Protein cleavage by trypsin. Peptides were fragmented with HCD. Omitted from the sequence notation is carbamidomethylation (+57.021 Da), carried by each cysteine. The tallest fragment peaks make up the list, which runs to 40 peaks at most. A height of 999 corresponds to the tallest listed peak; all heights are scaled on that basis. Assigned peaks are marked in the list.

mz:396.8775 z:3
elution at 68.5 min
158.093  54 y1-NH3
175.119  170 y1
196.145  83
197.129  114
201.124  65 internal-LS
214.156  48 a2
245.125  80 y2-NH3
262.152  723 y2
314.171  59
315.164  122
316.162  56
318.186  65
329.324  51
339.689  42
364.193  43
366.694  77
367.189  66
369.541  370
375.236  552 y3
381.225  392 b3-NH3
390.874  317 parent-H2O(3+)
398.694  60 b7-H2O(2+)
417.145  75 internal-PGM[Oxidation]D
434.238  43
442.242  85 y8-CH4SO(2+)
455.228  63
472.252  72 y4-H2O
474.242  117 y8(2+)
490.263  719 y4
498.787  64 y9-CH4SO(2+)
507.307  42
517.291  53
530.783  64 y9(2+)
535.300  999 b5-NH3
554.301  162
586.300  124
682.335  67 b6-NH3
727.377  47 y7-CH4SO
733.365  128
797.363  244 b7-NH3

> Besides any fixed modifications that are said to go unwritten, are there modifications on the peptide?
Yes, it is modified: oxidation on M6.

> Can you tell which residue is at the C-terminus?
Arginine, R.

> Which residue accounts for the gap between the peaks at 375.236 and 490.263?
Spacing 115.027 -> aspartate (D), residue mass 115.027.

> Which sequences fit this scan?
#1 QLRPGM[Oxidation]DLSR [99%]